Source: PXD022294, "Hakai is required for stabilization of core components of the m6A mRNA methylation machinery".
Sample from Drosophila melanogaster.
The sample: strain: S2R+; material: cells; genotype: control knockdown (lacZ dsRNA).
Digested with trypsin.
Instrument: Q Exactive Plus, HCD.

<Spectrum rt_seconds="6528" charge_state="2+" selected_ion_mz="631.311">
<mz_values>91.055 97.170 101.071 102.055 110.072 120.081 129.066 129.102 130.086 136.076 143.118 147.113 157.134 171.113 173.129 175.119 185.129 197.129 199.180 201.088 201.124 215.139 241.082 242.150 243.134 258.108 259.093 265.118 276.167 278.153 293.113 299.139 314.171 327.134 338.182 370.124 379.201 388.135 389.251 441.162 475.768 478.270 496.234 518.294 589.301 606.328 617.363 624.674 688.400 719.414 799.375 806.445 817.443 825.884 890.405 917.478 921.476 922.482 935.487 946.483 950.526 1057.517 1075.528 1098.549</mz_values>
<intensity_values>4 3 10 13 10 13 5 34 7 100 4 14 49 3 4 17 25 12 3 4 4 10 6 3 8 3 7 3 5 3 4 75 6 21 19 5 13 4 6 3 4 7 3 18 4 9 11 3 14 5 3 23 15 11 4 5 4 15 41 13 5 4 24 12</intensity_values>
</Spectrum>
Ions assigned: 101.071 is immonium Q, 102.055 is immonium E, 129.102 is y1-H2O, 130.086 is y1-NH3, 136.076 is immonium Y, 147.113 is y1, 173.129 is internal SI-CO, 201.124 is internal SI, 242.150 is internal IQ, 265.118 is internal YE-CO, 278.153 is y2, 293.113 is internal YE, 299.139 is a2, 327.134 is b2, 379.201 is y3, 478.270 is y4, 589.301 is y5-NH3, 606.328 is y5, 719.414 is y6, 806.445 is y7, 917.478 is y8-H2O, 935.487 is y8, 1098.549 is y9
Candidates:
- YYESIQVTMK	99%
PTMs: none
Molecular formula: C57H88N12O18S
Matched intensity: 52%
Bonds covered: 9 of 9
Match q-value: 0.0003
Source protein: Ctr9, isoform A (Ctr9, Q7K0X3)
Position in protein: 491-500
Organism: Drosophila melanogaster
Residues the ladder does not order: none